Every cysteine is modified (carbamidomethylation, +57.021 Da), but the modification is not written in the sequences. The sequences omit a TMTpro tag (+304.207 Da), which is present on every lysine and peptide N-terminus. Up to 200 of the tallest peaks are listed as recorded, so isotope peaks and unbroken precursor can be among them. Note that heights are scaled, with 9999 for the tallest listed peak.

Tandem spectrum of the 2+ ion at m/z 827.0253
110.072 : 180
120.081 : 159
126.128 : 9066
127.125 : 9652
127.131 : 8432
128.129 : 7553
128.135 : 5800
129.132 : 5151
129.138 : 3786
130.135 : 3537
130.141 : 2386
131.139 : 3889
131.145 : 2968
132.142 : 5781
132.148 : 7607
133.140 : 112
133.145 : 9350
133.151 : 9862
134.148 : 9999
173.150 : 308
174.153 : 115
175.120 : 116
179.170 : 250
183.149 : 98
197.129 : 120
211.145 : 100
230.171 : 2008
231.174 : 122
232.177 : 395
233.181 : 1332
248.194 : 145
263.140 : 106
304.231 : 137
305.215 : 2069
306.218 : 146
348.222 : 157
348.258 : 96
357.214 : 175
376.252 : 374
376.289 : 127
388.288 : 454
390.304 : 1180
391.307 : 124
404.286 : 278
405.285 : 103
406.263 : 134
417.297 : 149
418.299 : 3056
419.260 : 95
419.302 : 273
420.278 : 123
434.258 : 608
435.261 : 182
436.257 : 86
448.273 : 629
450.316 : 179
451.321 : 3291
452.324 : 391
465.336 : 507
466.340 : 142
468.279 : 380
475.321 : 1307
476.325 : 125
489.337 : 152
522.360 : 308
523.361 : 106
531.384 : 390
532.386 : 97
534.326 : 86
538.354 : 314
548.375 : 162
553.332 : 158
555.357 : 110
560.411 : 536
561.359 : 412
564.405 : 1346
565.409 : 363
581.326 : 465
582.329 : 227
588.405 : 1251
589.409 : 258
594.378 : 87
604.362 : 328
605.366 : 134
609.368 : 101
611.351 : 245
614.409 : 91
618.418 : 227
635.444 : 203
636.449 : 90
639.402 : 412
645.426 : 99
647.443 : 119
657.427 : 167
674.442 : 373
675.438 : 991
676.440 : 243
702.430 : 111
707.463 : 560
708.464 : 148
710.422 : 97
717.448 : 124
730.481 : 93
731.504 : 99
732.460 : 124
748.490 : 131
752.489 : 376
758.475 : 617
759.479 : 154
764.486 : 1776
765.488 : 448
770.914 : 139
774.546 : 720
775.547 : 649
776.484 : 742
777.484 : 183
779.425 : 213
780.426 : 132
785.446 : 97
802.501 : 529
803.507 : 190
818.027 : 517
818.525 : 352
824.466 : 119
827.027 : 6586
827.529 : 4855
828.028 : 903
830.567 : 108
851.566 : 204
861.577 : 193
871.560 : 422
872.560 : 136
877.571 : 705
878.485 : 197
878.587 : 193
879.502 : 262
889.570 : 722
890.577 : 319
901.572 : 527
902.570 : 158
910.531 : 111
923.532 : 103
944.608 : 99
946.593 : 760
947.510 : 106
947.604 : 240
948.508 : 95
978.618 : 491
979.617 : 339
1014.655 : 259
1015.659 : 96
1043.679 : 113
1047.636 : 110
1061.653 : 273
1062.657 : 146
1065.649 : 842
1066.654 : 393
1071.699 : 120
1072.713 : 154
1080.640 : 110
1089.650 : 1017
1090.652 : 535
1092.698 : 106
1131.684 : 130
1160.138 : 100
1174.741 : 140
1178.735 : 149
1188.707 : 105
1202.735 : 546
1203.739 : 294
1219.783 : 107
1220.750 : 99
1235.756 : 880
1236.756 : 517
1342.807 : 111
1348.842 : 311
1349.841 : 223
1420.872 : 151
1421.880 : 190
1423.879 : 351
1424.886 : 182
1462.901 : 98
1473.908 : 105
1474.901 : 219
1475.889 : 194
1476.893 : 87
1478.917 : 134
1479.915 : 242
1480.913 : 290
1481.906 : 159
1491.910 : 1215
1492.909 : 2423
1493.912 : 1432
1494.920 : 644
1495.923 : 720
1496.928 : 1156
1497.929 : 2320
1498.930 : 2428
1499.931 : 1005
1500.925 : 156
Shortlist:
1. LGLSTLGE[+14.0157]LK [probable, 90%]
Chemical formula: C63[13C]14H135N13[15N]4O21 | Calculated mass: 1652.0370 Da | Precursor mass error: -0.5 ppm | Cleavages seen: 9 of 9 | Source protein: Tumor protein D54 (TPD52L2, O43399) | Order not fixed by the main ion series: none
What each peak is:
134.148  reporter
133.151  reporter
127.125  reporter
133.145  reporter
126.128  reporter
127.131  reporter
132.148  reporter
128.129  reporter
827.027  parent^2
128.135  reporter
132.142  reporter
129.132  reporter
827.529  parent^2 isotope
131.139  reporter
129.138  reporter
130.135  reporter
451.321  y(1)
418.299  b(1)
131.145  reporter
130.141  reporter
305.215  whole tag
764.486  y(4)
564.405  y(2)
475.321  b(2)
588.405  b(3)
390.304  a(1)
1089.650  b(8)
675.438  b(4)
828.028  parent^2 2nd isotope
1235.756  y(9)
1065.649  y(7)
946.593  b(7)
776.484  b(5)
889.570  b(6)
877.571  y(5)
758.475  b(5)-18
707.463  y(3)
1202.735  b(9)
560.411  a(3)
1090.652  b(8) isotope
1236.756  y(9) isotope
818.027  parent-18^2
978.618  y(6)
765.488  y(4) isotope
871.560  b(6)-18
1066.654  y(7) isotope
452.324  y(1) isotope
565.409  y(2) isotope
818.525  parent-18^2 isotope
979.617  y(6) isotope
890.577  b(6) isotope
1203.739  b(9) isotope
419.302  b(1) isotope
1061.653  a(8)
589.409  b(3) isotope
676.440  b(4) isotope
947.604  b(7) isotope
861.577  a(6)
777.484  b(5) isotope
657.427  b(4)-18
759.479  b(5)-18 isotope
1178.735  y(8)
708.464  y(3) isotope
306.218  whole tag isotope
1062.657  a(8) isotope
1174.741  a(9)
872.560  b(6)-18 isotope
748.490  a(5)
476.325  b(2) isotope
391.307  a(1) isotope
647.443  a(4)
133.140  reporter
1047.636  y(7)-18

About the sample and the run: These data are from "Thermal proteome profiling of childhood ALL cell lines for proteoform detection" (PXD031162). Species of origin: Homo sapiens. Cells heated 3 min at 8 temperatures (41–63 °C), freeze-thaw lysis, soluble fraction digested with Lys-C/trypsin, TMTpro 16-plex labeled (two cell lines per set), HiRIEF fractionation (pI 3-10), nanoLC C18 on Q Exactive HF, DDA top5 HCD. Experimental condition: material: cells; health: childhood B cell precursor acute lymphoblastic leukemia; extract: soluble protein after heat treatment; fraction: 56. Proteins were cut into peptides with trypsin. The peptide ions were fragmented by HCD; the mass spectrometer was Q Exactive HF.